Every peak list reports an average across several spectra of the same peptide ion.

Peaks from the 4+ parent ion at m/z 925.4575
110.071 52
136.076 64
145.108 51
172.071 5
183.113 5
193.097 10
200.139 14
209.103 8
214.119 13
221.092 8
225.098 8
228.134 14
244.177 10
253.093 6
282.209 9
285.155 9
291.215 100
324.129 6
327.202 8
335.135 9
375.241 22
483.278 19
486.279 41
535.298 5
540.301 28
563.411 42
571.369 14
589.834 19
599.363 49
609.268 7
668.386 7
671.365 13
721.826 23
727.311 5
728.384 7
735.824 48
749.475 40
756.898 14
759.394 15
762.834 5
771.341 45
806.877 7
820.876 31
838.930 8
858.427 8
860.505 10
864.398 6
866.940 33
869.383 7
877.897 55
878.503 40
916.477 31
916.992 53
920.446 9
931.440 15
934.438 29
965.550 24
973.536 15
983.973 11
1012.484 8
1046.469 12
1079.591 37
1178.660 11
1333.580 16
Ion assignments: 291.215 y1+ +K[+144.1021], 563.411 y2+ +K[+144.1021], 282.209 y2++, 749.475 y4+ +GE, 375.241 y4++, 965.550 y6+ +SE, 483.278 y6++, 1079.591 y7+ +N, 540.301 y7++, 1178.660 y8+ +V, 589.834 y8++, 671.365 y9++ +Y, 728.384 y10++ +N, 756.898 y11++ +G, 866.940 y13++ +GY, 916.477 y14++ +V, 244.177 b1+ +[+144.1021]-V, 486.279 b3+ +QN, 599.363 b4+ +L, 759.394 b5+ +C[+57.0215], 931.440 b7+ +GD, 1046.469 b8+ +D, 1333.580 b11+ +TAD, 735.824 b12++ +H, 771.341 b13++ +A, 820.876 b14++ +V, 877.897 b15++ +N, 934.438 b16++ +I, 983.973 b17++ +V, 1012.484 b18++ +G, 860.505 y5-H2O+, 858.427 y13-NH3++, 727.311 b12-NH3++, 762.834 b13-NH3++, 869.383 b15-NH3++, 571.369 a4+, 172.071 int GN, 193.097 int GY-CO, 200.139 int NL-CO, 209.103 int HA, 214.119 int VN, 221.092 int GY, 225.098 int DH-CO, 228.134 int NL, 253.093 int DH, 285.155 int AVN, 324.129 int ADH, 327.202 int VNI, 335.135 int YGN, 110.071 H immonium, 136.076 Y immonium, 145.108 tag ion, 916.992 y14++ isotope
Proposed sequence: [+144.1021]-VQNLC[+57.0215]GDDTADHAVNIVGYGNYVNSEGEK[+144.1021]K[+144.1021] (99%)
Modifications: an iTRAQ 4-plex tag on the N-terminus, carbamidomethylation on C5, an iTRAQ 4-plex tag on K29 and an iTRAQ 4-plex tag on K30
Share of listed intensity explained: 90%
Protein match: Serine-repeat antigen protein 5 (SERA5, Q9TY95)
Protein positions: 751-780
Species: Plasmodium falciparum

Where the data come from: organism=Plasmodium falciparum. Fragmented by HCD.